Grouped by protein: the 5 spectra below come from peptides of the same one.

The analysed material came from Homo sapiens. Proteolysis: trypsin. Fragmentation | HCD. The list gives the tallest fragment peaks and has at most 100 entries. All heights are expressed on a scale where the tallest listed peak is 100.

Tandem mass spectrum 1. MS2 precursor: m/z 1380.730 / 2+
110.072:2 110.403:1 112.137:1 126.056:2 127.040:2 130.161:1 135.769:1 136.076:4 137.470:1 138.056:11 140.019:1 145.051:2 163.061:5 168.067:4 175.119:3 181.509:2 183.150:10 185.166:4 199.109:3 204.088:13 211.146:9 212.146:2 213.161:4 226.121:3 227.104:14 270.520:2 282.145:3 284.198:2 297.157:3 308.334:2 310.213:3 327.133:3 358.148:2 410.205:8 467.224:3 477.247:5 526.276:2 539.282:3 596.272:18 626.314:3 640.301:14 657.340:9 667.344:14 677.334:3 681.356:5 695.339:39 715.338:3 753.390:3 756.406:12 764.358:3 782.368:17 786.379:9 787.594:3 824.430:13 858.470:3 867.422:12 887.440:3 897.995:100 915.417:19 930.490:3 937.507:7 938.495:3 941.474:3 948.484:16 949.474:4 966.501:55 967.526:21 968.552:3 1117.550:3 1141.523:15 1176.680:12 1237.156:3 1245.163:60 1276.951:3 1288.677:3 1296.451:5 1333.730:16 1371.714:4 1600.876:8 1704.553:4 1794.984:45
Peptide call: LASPPSQGEVPPGPLPEAVLALYNSTR (very likely, 90%)
Interpreted peaks: Y immonium = 136.076 | y1 = 175.119 | internal PL-CO = 183.150 | internal VL-CO = 185.166 | internal PE-CO = 199.109 | internal PL = 211.146 | internal VL = 213.161 | internal PE = 227.104 | internal SPP = 282.145 | internal AVL = 284.198 | internal PPSQ = 410.205 | internal PPSQG = 467.224 | y4 = 477.247 | internal PPSQGE = 596.272 | y5 = 640.301 | b7 = 681.356 | y6 = 753.390 | y7 = 824.430 | b9 = 867.422 | y17++ = 897.995 | y8 = 937.507 | a10 = 938.495 | b10-H2O = 948.484 | b10-NH3 = 949.474 | b10 = 966.501 | y24++ = 1245.163 | y25++ = 1288.677 | y12 = 1333.730 | precursor-H2O++ = 1371.714 | y15 = 1600.876 | y17 = 1794.984

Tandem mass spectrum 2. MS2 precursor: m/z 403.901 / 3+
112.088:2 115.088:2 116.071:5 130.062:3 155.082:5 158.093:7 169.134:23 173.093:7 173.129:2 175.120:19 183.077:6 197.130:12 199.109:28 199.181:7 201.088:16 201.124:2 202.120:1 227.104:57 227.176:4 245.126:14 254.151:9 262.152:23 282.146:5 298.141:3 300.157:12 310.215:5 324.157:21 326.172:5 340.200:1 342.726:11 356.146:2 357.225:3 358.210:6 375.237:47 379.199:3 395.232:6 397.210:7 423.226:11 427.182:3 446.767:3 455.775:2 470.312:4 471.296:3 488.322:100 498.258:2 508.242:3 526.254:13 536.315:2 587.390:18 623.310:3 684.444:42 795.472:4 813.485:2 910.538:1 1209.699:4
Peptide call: EAVPEPVLLSR (near certain, 99%)
Interpreted peaks: R-NH3 immonium = 112.088 | y1-NH3 = 158.093 | internal VP-CO = 169.134 | a2 = 173.093 | internal LS-CO = 173.129 | y1 = 175.120 | b2-H2O = 183.077 | internal VP = 197.130 | internal PE-CO = 199.109 | internal LL-CO = 199.181 | b2 = 201.088 | internal LS = 201.124 | internal PE = 227.104 | internal LL = 227.176 | y2-NH3 = 245.126 | y2 = 262.152 | b3-H2O = 282.146 | b3 = 300.157 | internal PVL = 310.215 | internal PEP = 324.157 | internal VPE = 326.172 | y6++ = 342.726 | y3-H2O = 357.225 | y3-NH3 = 358.210 | y3 = 375.237 | b4-H2O = 379.199 | b4 = 397.210 | internal VPEP = 423.226 | y8-H2O++ = 446.767 | y8++ = 455.775 | y4-H2O = 470.312 | y4-NH3 = 471.296 | y4 = 488.322 | a5 = 498.258 | b5-H2O = 508.242 | b5 = 526.254 | y5 = 587.390 | b6 = 623.310 | y6 = 684.444 | y7-H2O = 795.472 | y7 = 813.485 | y8 = 910.538

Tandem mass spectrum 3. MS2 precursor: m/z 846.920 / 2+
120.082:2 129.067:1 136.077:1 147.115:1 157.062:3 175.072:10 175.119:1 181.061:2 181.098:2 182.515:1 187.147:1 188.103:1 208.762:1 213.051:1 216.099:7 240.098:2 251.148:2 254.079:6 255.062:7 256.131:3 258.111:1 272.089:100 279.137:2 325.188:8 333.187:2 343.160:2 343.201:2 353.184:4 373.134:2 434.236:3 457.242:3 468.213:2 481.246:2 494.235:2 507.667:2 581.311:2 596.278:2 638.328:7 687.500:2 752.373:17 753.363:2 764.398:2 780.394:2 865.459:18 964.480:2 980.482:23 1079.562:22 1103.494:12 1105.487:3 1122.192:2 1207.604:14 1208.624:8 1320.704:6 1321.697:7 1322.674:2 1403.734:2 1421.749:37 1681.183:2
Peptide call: (ac)-DNTLQVDINGFTTGR (near certain, 99%)
Interpreted peaks: F immonium = 120.082 | y1 = 175.119 | internal NT-CO = 188.103 | internal NT = 216.099 | b2-H2O = 254.079 | b2-NH3 = 255.062 | b2 = 272.089 | internal TLQ-H2O = 325.188 | y3 = 333.187 | internal QVD = 343.160 | internal TLQ = 343.201 | b3 = 373.134 | y4 = 434.236 | internal NTLQ = 457.242 | b4-H2O = 468.213 | y5 = 581.311 | b5-H2O = 596.278 | y6 = 638.328 | y7 = 752.373 | y8 = 865.459 | y9 = 980.482 | y10 = 1079.562 | y11 = 1207.604 | y12 = 1320.704 | y12 13C = 1321.697 | y13-H2O = 1403.734 | y13 = 1421.749

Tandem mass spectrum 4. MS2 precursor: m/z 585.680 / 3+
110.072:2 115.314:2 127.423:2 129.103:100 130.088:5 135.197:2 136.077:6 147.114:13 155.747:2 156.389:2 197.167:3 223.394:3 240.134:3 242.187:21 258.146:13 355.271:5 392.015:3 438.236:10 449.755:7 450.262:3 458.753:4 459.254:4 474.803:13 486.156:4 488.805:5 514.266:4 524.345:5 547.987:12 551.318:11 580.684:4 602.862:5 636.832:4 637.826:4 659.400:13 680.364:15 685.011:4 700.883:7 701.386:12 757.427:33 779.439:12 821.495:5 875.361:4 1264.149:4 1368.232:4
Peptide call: LKLKVEQHVELYQK (near certain, 99%)
Interpreted peaks: H immonium = 110.072 | y1-H2O = 129.103 | y1-NH3 = 130.088 | Y immonium = 136.077 | y1 = 147.114 | b2 = 242.187 | y2-NH3 = 258.146 | b3 = 355.271 | y3 = 438.236 | y7++ = 458.753 | y7++ 13C = 459.254 | b8++ = 488.805 | y8-NH3++ = 514.266 | y13+++ = 547.987 | y4 = 551.318 | b10++ = 602.862 | y10++ = 636.832 | b11++ = 659.400 | y5 = 680.364 | y11++ = 700.883 | y12++ = 757.427 | y6 = 779.439

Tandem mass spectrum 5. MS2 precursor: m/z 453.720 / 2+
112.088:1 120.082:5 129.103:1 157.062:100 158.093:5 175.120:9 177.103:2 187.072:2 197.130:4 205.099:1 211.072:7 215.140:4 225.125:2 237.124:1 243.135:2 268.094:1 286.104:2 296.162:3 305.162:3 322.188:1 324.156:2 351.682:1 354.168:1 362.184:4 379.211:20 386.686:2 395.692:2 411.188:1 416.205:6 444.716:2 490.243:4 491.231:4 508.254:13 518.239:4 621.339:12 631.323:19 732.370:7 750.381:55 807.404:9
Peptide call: (ac)-GGEIEGFR (near certain, 99%)
Interpreted peaks: R-NH3 immonium = 112.088 | F immonium = 120.082 | b2 = 157.062 | y1-NH3 = 158.093 | y1 = 175.120 | internal GF-CO = 177.103 | internal GE = 187.072 | internal GF = 205.099 | internal EI-CO = 215.140 | internal EI-H2O = 225.125 | internal EI = 243.135 | b3-H2O = 268.094 | b3 = 286.104 | y2-NH3 = 305.162 | y2 = 322.188 | y3-NH3 = 362.184 | y3 = 379.211 | y7-NH3++ = 395.692 | precursor-H2O++ = 444.716 | y4-H2O = 490.243 | y4-NH3 = 491.231 | y4 = 508.254 | y5 = 621.339 | y6-H2O = 732.370 | y6 = 750.381 | y7 = 807.404

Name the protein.
Transforming growth factor beta-1 proprotein (TGFB1, P01137).

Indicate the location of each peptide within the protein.
LASPPSQGEVPPGPLPEAVLALYNSTR (59-85), EAVPEPVLLSR (142-152), LKLKVEQHVELYQK (160-173), GGEIEGFR (211-218), DNTLQVDINGFTTGR (229-243).

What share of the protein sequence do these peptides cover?
They account for 75 of the protein's 390 residues (19%).